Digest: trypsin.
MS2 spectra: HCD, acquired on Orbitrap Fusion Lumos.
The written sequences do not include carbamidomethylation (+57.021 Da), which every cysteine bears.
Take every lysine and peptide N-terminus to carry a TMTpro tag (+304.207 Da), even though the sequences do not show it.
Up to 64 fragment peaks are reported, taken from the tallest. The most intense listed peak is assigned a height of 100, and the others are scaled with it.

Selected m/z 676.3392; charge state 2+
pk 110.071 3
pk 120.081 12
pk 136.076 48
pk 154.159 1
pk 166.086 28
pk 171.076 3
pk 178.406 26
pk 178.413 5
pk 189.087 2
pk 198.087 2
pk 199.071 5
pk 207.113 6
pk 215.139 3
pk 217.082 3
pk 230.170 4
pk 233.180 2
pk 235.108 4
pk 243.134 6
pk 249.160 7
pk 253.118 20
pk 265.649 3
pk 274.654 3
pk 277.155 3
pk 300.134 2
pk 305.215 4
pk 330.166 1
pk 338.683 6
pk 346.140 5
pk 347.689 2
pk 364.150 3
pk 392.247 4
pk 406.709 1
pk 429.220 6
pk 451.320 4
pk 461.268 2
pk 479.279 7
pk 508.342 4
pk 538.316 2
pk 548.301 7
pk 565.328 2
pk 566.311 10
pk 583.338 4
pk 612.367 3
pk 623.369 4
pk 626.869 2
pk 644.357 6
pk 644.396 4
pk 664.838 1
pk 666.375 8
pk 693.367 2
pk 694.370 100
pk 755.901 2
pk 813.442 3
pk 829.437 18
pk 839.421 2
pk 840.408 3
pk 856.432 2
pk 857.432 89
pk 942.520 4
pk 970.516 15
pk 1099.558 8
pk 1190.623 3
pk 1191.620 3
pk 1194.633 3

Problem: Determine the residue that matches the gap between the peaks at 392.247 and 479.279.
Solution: The spacing comes out at 87.032. That corresponds to serine (S), residue mass 87.032.

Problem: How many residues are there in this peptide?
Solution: 9 residues long.

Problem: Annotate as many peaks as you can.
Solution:
166.086 y(1)
253.118 y(2)
392.247 b(1)
479.279 b(2)
566.311 b(3)
694.370 b(4)
857.432 b(5)
970.516 b(6)
1099.558 b(7)
235.108 y(2)-H2O
364.150 y(3)-H2O
461.268 b(2)-H2O
548.301 b(3)-H2O
839.421 b(5)-H2O
840.408 b(5)-NH3
538.316 a(3)
666.375 a(4)
829.437 a(5)
942.520 a(6)
189.087 ES-CO internal
199.071 ES-H2O internal
215.139 IE-CO internal
217.082 ES internal
243.134 IE internal
249.160 YI-CO internal
277.155 YI internal
330.166 IES internal
120.081 immonium F
136.076 immonium Y
305.215 whole tag

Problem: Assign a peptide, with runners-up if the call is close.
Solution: SSSQYIESF
Estimated confidence: 99%

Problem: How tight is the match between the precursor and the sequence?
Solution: Referenced to the computed m/z of 676.3387, the error is +0.8 ppm.